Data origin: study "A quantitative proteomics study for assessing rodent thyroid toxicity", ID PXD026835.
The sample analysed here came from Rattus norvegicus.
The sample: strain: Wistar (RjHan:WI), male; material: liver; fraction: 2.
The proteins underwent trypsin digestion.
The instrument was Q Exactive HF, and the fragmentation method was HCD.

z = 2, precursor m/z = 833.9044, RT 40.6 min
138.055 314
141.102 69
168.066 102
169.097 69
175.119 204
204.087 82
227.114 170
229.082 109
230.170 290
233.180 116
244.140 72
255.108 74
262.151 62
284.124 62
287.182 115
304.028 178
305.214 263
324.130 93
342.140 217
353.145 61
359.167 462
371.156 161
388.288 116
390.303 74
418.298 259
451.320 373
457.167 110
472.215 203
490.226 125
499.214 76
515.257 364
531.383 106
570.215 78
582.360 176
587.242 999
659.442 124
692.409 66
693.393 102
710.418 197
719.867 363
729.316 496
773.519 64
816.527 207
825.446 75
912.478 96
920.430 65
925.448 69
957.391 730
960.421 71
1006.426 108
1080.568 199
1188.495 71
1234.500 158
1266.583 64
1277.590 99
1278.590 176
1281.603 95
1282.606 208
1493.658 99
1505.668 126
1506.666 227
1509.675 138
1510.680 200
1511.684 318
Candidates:
#1 (ac)-ADSRDPASDQMK(tmtpro) - 0.99
Mods: acetylation on the N-terminus and a TMTpro tag on K12
Molecular formula: C61[13C]7H112N18[15N]2O26S
Theoretical neutral mass: 1665.7953 Da
Intensity explained: 42%
Bonds covered: 8 of 11
Observed mass: 1665.794 Da
Order taken from the database: A1-D2, S3-R4, P6-A7
Peak labels: y1+ at 451.32, y2+ at 582.36, y3+ at 710.42, y4+ at 825.45, y5+ at 912.48, y7+ at 1080.57, y10++ at 719.87, b2+ at 229.08, b4+ at 472.22, b5+ at 587.24, b9+ at 957.39, y3-H2O+ at 692.41, y3-NH3+ at 693.39, b5-NH3+ at 570.22, internal DPA at 284.12, internal DSR at 359.17, internal DPAS at 371.16, internal PASDQ at 499.21, cleaved tag at 305.21